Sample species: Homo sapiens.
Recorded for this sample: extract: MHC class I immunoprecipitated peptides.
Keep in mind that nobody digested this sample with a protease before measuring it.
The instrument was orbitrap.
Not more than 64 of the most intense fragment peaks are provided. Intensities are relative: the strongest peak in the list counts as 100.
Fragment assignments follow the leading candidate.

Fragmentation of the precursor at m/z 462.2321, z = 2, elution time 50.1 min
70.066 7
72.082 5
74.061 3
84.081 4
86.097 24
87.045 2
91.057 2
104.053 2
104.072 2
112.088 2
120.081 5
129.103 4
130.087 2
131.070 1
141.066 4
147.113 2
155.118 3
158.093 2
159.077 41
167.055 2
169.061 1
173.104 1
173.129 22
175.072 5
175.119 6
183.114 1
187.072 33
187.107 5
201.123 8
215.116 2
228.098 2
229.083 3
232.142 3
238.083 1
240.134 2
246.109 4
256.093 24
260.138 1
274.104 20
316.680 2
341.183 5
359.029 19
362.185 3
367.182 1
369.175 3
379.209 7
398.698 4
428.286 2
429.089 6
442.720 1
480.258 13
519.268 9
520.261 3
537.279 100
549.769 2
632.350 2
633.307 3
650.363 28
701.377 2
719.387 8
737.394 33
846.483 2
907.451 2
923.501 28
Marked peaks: 175.119 (y1) | 232.142 (y2) | 379.209 (y3) | 480.258 (y4) | 537.279 (y5) | 650.363 (y6) | 737.394 (y7) | 187.072 (b2) | 274.104 (b3) | 158.093 (y1-NH3) | 215.116 (y2-NH3) | 362.185 (y3-NH3) | 519.268 (y5-H2O) | 260.138 (y5-H2O^2) | 632.350 (y6-H2O) | 316.680 (y6-H2O^2) | 719.387 (y7-H2O) | 169.061 (b2-H2O) | 256.093 (b3-H2O) | 369.175 (b4-H2O) | 159.077 (a2) | 246.109 (a3) | 173.129 (internal SL-CO) | 183.114 (internal SL-H2O) | 201.123 (internal SL) | 74.061 (T immonium) | 86.097 (L/I immonium) | 112.088 (R-NH3 immonium) | 120.081 (F immonium)
Rank 1: DASLGTFGR
Confidence in the match: 0.99
Alternatives: none
Elemental formula: C39H62N12O14
Calculated monoisotopic mass: 922.4508 Da
Mass error: -1.3 ppm
Matched intensity: 75%
Cleavages seen: 7 of 8
Residues whose order the peaks leave open: D1-A2